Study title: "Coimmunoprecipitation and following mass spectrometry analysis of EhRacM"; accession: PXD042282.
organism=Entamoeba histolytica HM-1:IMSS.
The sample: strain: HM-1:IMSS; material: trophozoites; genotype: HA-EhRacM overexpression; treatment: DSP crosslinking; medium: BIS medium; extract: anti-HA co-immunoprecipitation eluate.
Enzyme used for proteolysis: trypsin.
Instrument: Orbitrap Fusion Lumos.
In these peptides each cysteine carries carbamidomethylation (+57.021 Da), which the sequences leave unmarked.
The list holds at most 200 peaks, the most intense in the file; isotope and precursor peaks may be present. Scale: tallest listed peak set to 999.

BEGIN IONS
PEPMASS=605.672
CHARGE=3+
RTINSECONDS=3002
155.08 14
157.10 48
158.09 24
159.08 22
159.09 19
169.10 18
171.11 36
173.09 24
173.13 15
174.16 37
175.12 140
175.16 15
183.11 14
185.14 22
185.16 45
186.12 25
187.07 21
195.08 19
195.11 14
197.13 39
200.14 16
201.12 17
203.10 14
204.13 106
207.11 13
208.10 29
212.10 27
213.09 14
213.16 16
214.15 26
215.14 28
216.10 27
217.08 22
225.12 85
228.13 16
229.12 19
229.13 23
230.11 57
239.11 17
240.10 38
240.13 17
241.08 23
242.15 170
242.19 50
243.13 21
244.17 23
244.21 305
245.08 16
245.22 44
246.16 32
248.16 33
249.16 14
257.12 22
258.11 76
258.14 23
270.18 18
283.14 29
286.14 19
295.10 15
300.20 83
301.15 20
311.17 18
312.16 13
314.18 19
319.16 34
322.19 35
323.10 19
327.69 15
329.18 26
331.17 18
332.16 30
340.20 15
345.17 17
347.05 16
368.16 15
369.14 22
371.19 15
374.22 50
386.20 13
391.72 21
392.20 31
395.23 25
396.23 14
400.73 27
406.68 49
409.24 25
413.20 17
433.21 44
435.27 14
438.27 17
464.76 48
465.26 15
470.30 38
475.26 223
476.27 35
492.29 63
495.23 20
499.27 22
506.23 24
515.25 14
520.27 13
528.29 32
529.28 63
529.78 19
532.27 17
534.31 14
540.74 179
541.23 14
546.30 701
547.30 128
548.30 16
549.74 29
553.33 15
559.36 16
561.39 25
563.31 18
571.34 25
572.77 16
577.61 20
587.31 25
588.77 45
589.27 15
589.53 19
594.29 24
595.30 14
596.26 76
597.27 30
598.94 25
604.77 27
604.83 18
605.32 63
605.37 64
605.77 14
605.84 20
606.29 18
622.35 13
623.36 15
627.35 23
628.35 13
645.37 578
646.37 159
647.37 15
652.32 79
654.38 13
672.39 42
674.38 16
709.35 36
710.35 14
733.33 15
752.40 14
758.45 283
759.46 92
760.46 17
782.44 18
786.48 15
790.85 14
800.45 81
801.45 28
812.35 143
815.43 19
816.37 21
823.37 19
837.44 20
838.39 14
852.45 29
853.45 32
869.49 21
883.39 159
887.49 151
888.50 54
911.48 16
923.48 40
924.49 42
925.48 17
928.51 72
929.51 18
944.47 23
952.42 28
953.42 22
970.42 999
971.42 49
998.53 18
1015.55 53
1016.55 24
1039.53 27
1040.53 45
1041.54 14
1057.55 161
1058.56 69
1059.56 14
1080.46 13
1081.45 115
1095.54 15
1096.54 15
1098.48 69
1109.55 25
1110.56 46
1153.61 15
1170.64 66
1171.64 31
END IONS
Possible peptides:
* IKLDTTQQELVATQAR - 99%
Modifications: none
Monoisotopic mass: 1813.9898 Da
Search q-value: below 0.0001
Species: Entamoeba histolytica
Precursor neutral mass: 1813.994 Da
Order taken from the database: I1-K2, L3-D4
Explained peaks: 155.08 = int(AT-H2O), 158.09 = y1-NH3, 171.11 = int(VA), 173.09 = int(AT), 175.12 = y1, 185.16 = int(LV-CO), 201.12 = int(LD-CO), 203.10 = int(TT), 212.10 = int(TQ-H2O), 213.16 = int(LV), 215.14 = int(EL-CO), 217.08 = int(DT), 225.12 = int(EL-H2O), 229.12 = int(LD), 229.13 = y2-NH3, 230.11 = int(TQ), 240.10 = int(QE-H2O), 242.19 = b2, 243.13 = int(EL), 246.16 = y2, 257.12 = int(QQ), 258.11 = int(QE), 283.14 = int(ATQ-H2O), 301.15 = int(ATQ), 314.18 = y6-H2O 2+, 327.69 = b6-H2O 2+, 371.19 = int(QEL), 374.22 = y3, 391.72 = b7-H2O 2+, 400.73 = b7 2+, 464.76 = b8 2+, 465.26 = b8 2+ M+1, 470.30 = b4, 475.26 = y4, 476.27 = y4 M+1, 499.27 = y9-H2O 2+, 520.27 = b9-H2O 2+, 528.29 = y5-H2O, 529.28 = b9 2+, 529.78 = b9 2+ M+1, 546.30 = y5, 547.30 = y5 M+1, 548.30 = y5 M+2, 553.33 = b5-H2O, 563.31 = y10-H2O 2+, 571.34 = b5, 627.35 = y6-H2O, 628.35 = y6-NH3, 645.37 = y6, 646.37 = y6 M+1, 647.37 = y6 M+2, 654.38 = b6-H2O, 672.39 = b6, 758.45 = y7, 759.46 = y7 M+1, 760.46 = y7 M+2, 782.44 = b7-H2O, 800.45 = b7, 801.45 = b7 M+1, 869.49 = y8-H2O, 887.49 = y8, 888.50 = y8 M+1, 911.48 = b8-NH3, 928.51 = b8, 929.51 = b8 M+1, 998.53 = y9-NH3, 1015.55 = y9, 1016.55 = y9 M+1, 1040.53 = b9-NH3, 1041.54 = b9-NH3 M+1, 1057.55 = b9, 1058.56 = b9 M+1, 1059.56 = b9 M+2, 1153.61 = b10-NH3, 1170.64 = b10, 1171.64 = b10 M+1
Likely co-fragmented peptide: IQSACCGLFR, 2+, precursor 606.29. Ions: 242.15 = b2, 322.19 = y2, 329.18 = b3, 435.27 = y3, 492.29 = y4, 652.32 = y5, 812.35 = y6, 883.39 = y7, 970.42 = y8, 1098.48 = y9